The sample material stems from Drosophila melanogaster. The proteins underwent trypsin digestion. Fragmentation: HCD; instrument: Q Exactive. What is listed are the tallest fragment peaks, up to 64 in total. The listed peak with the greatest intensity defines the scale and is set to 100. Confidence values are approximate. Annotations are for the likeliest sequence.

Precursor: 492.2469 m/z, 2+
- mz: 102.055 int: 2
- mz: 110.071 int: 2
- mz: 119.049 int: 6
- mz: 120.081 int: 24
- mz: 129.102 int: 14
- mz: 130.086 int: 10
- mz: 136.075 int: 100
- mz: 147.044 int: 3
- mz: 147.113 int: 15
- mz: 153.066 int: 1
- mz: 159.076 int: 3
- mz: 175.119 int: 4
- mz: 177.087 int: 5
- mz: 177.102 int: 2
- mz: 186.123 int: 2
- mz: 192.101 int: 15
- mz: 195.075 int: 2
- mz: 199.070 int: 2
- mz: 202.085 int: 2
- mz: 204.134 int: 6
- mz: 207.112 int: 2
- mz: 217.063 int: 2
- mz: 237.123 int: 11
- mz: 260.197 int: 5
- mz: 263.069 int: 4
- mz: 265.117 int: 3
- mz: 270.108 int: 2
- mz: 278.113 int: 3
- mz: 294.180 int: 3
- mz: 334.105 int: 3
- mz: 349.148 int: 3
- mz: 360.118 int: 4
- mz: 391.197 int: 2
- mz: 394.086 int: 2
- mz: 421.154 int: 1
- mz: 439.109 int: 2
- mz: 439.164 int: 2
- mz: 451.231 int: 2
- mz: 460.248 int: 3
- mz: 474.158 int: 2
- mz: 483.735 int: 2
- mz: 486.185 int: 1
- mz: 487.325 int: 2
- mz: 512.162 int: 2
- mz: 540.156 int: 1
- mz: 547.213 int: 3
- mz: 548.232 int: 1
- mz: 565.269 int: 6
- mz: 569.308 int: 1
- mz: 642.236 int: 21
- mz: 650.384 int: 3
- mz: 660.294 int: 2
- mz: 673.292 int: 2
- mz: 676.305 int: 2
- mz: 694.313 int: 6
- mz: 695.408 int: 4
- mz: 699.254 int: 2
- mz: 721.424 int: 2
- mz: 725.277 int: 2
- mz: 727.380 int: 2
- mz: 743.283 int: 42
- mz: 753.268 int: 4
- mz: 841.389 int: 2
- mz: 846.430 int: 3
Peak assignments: 136.075 = immonium Y, 147.113 = y(1), 129.102 = y(1)-H2O, 130.086 = y(1)-NH3, 260.197 = y(2), 263.069 = b(2), 650.384 = y(5), 547.213 = b(5)-CH4SO, 460.248 = precursor-CH4SO^2, 334.105 = b(3), 349.148 = int. AYN, 270.108 = b(3)-CH4SO, 487.325 = y(4), 721.424 = y(6), 660.294 = b(6)-CH4SO, 199.070 = b(2)-CH4SO, 391.197 = int. YNI, 483.735 = precursor-NH3^2
Top candidate: M[Oxidation]DAYNIIK [firm, 99%]
Mods: oxidation on M1 | Theoretical neutral mass: 982.4794 Da | Error: -0.1 ppm | Share of listed intensity explained: 44% | Protein: IP17216p (RpL23a, A1A6X4) | Location: 184-191 | Precursor neutral mass: 982.479 Da